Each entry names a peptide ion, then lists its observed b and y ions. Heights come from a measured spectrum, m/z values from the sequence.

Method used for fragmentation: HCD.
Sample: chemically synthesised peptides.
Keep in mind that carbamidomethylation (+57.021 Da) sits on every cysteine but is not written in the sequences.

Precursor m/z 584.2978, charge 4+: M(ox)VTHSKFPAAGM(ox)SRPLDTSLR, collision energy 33
  175.119 | 14 [y1]
  243.112 | 1 [b4²⁺]
  247.111 | 11 [b2]
  283.143 | 2 [b7³⁺]
  348.159 | 5 [b3]
  350.676 | 3 [b6²⁺]
  424.210 | 11 [b7²⁺]
  464.242 | 2 [y13³⁺]
  472.737 | 3 [b8²⁺]
  476.283 | 29 [y4]
  479.277 | 3 [y8²⁺]
  485.218 | 4 [b4]
  496.593 | 70 [y14³⁺]
  508.255 | 10 [b9²⁺]
  522.793 | 8 [y9²⁺]
  543.774 | 4 [b10²⁺]
  544.266 | 2 [b15³⁺]
  545.615 | 5 [y15³⁺]
  572.250 | 7 [b5]
  591.310 | 4 [y5]
  596.311 | 4 [y10²⁺]
  624.822 | 24 [y11²⁺]
  660.340 | 70 [y12²⁺]
  663.011 | 12 [y18³⁺]
  695.859 | 60 [y13²⁺]
  696.693 | 11 [y19³⁺]
  700.345 | 16 [b6]
  729.716 | 2 [y20³⁺]
  744.385 | 100 [y14²⁺]
  801.446 | 9 [y7]
  817.920 | 12 [y15²⁺]
  847.413 | 9 [b7]
  881.967 | 5 [y16²⁺]
  925.483 | 9 [y17²⁺]

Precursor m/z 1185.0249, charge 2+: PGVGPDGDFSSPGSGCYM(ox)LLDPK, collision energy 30
  147.113 | 9 [y1]
  155.081 | 5 [b2]
  244.166 | 100 [y2]
  254.150 | 3 [b3]
  311.171 | 5 [b4]
  359.193 | 6 [y3]
  523.251 | 16 [b6]
  585.361 | 2 [y5]
  695.299 | 12 [b8]
  842.368 | 2 [b9]
  929.400 | 2 [b10]
  1016.432 | 9 [b11]
  1353.618 | 7 [y12]

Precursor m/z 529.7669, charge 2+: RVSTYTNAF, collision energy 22
  166.086 | 100 [y1]
  237.123 | 52 [y2]
  256.177 | 4 [b2]
  304.164 | 3 [b5²⁺]
  343.209 | 5 [b3]
  351.166 | 8 [y3]
  354.687 | 9 [b6²⁺]
  411.709 | 24 [b7²⁺]
  444.257 | 13 [b4]
  447.227 | 69 [b8²⁺]
  452.214 | 5 [y4]
  607.320 | 59 [b5]
  708.367 | 42 [b6]
  822.410 | 99 [b7]
  893.448 | 80 [b8]

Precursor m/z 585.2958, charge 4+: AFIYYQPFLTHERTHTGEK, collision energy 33
  147.113 | 12 [y1]
  219.113 | 28 [b2]
  332.197 | 6 [b3]
  333.177 | 4 [y3]
  434.225 | 7 [y4]
  495.260 | 3 [b4]
  518.267 | 11 [y13³⁺]
  547.771 | 3 [y9²⁺]
  571.283 | 3 [y5]
  598.294 | 12 [y10²⁺]
  654.836 | 13 [y11²⁺]
  658.324 | 3 [b5]
  707.357 | 3 [y17³⁺]
  728.371 | 9 [y12²⁺]
  756.380 | 3 [y18³⁺]
  776.897 | 100 [y13²⁺]
  828.432 | 8 [y7]
  840.926 | 3 [y14²⁺]
  922.458 | 17 [y15²⁺]
  957.475 | 4 [y8]
  1003.990 | 6 [y16²⁺]
  1195.581 | 5 [y10]

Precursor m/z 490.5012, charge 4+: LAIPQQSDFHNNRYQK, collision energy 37
  147.113 | 18 [y1]
  185.128 | 100 [b2]
  275.171 | 5 [y2]
  298.213 | 10 [b3]
  320.498 | 2 [y7³⁺]
  354.693 | 2 [y5²⁺]
  369.521 | 5 [y8³⁺]
  395.265 | 2 [b4]
  411.714 | 8 [y6²⁺]
  436.874 | 1 [y10³⁺]
  438.235 | 9 [y3]
  480.244 | 41 [y7²⁺]
  523.324 | 1 [b5]
  553.778 | 50 [y8²⁺]
  554.597 | 19 [y13³⁺]
  562.278 | 2 [b14³⁺]
  594.336 | 8 [y4]
  611.292 | 10 [y9²⁺]
  654.808 | 31 [y10²⁺]
  708.379 | 27 [y5]
  718.837 | 21 [y11²⁺]
  782.866 | 11 [y12²⁺]
  822.422 | 69 [y6]
  831.393 | 18 [y13²⁺]
  959.481 | 22 [y7]
  1106.549 | 11 [y8]
  1221.576 | 4 [y9]
  1308.608 | 9 [y10]
  1436.667 | 2 [y11]

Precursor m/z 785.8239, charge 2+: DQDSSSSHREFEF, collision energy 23
  166.086 | 2 [y1]
  244.093 | 17 [b2]
  295.129 | 2 [y2]
  359.120 | 13 [b3]
  442.197 | 3 [y3]
  446.152 | 6 [b4]
  500.708 | 1 [b9²⁺]
  519.736 | 1 [y8²⁺]
  533.184 | 1 [b5]
  563.252 | 2 [y9²⁺]
  565.229 | 10 [b10²⁺]
  571.240 | 1 [y4]
  606.768 | 23 [y10²⁺]
  620.216 | 1 [b6]
  638.763 | 31 [b11²⁺]
  664.281 | 18 [y11²⁺]
  703.284 | 100 [b12²⁺]
  707.248 | 2 [b7]
  727.341 | 15 [y5]
  728.310 | 31 [y12²⁺]
  844.307 | 6 [b8]
  864.400 | 11 [y6]
  951.432 | 9 [y7]
  1000.408 | 6 [b9]
  1038.464 | 14 [y8]
  1125.496 | 11 [y9]
  1129.450 | 6 [b10]
  1212.528 | 11 [y10]
  1276.519 | 3 [b11]
  1327.555 | 15 [y11]
  1405.562 | 1 [b12]

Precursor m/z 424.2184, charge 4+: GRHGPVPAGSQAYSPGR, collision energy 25
  165.100 | 11 [y3²⁺]
  175.119 | 7 [y1]
  208.616 | 5 [y4²⁺]
  232.140 | 5 [y2]
  253.135 | 5 [b5²⁺]
  290.148 | 7 [y5²⁺]
  302.669 | 28 [b6²⁺]
  306.163 | 6 [b10³⁺]
  329.193 | 69 [y3]
  351.189 | 8 [b3]
  351.196 | 8 [b7²⁺]
  372.528 | 4 [b12³⁺]
  386.714 | 10 [b8²⁺]
  408.210 | 9 [b4]
  415.225 | 35 [b9²⁺]
  416.225 | 100 [y4]
  458.741 | 27 [b10²⁺]
  505.263 | 4 [b5]
  522.770 | 60 [b11²⁺]
  545.767 | 11 [y11²⁺]
  558.289 | 87 [b12²⁺]
  579.289 | 71 [y5]
  604.331 | 46 [b6]
  639.821 | 7 [b13²⁺]
  650.326 | 35 [y6]
  916.475 | 4 [b10]

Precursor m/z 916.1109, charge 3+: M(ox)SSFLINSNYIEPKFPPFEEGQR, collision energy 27
  175.119 | 16 [y1]
  235.075 | 69 [b2]
  322.107 | 19 [b3]
  469.175 | 17 [b4]
  480.233 | 24 [y8²⁺]
  489.242 | 6 [y4]
  582.259 | 23 [b5]
  666.341 | 19 [y11²⁺]
  695.343 | 6 [b6]
  730.862 | 11 [y12²⁺]
  809.386 | 8 [b7]
  862.405 | 11 [y7]
  868.936 | 12 [y14²⁺]
  894.437 | 22 [b15²⁺]
  925.957 | 8 [y15²⁺]
  959.458 | 67 [y8]
  969.473 | 25 [y16²⁺]
  1026.495 | 98 [y17²⁺]
  1083.037 | 100 [y18²⁺]
  1106.526 | 15 [y9]
  1139.579 | 65 [y19²⁺]
  1213.113 | 29 [y20²⁺]
  1234.621 | 10 [y10]
  1256.629 | 22 [y21²⁺]
  1300.145 | 9 [y22²⁺]
  1331.674 | 29 [y11]

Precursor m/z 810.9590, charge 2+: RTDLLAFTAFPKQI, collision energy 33
  132.102 | 1 [y1]
  258.156 | 1 [b2]
  260.160 | 15 [y2]
  373.183 | 11 [b3]
  388.255 | 7 [y3]
  409.232 | 2 [b7²⁺]
  459.756 | 4 [b8²⁺]
  485.308 | 34 [y4]
  486.267 | 14 [b4]
  495.274 | 2 [b9²⁺]
  599.351 | 7 [b5]
  632.377 | 5 [y5]
  670.388 | 12 [b6]
  703.414 | 1 [y6]
  745.412 | 23 [b13²⁺]
  804.461 | 2 [y7]
  817.457 | 8 [b7]
  918.504 | 8 [b8]
  951.530 | 1 [y8]
  989.541 | 38 [b9]
  1136.610 | 100 [b10]
  1361.758 | 14 [b12]

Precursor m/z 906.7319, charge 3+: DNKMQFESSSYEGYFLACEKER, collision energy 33
  175.119 | 44 [y1]
  304.162 | 7 [y2]
  358.172 | 11 [b3]
  361.169 | 6 [y5²⁺]
  396.687 | 12 [y6²⁺]
  432.257 | 17 [y3]
  453.229 | 8 [y7²⁺]
  489.213 | 22 [b4]
  526.763 | 11 [y8²⁺]
  561.299 | 8 [y4]
  608.295 | 6 [y9²⁺]
  617.271 | 19 [b5]
  636.806 | 12 [y10²⁺]
  701.327 | 7 [y11²⁺]
  721.330 | 45 [y5]
  792.367 | 100 [y6]
  905.451 | 72 [y7]
  977.928 | 8 [y16²⁺]
  1051.462 | 11 [y17²⁺]
  1052.519 | 66 [y8]
  1215.583 | 11 [y9]
  1272.604 | 30 [y10]
  1401.647 | 15 [y11]

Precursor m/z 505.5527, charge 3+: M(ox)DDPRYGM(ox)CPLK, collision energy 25
  147.113 | 2 [y1]
  259.144 | 1 [y4²⁺]
  260.197 | 1 [y2]
  263.070 | 7 [b2]
  316.129 | 1 [b5²⁺]
  332.661 | 1 [y5²⁺]
  357.250 | 2 [y3]
  361.172 | 1 [y6²⁺]
  378.097 | 13 [b3]
  426.171 | 1 [b7²⁺]
  442.704 | 1 [y7²⁺]
  499.689 | 1 [b8²⁺]
  517.280 | 2 [y4]
  520.754 | 1 [y8²⁺]
  569.281 | 100 [y9²⁺]
  579.704 | 1 [b9²⁺]
  626.794 | 4 [y10²⁺]
  628.231 | 1 [b10²⁺]
  664.316 | 1 [y5]
  684.308 | 6 [y11²⁺]
  721.337 | 1 [y6]
  884.400 | 1 [y7]
  1158.401 | 1 [b9]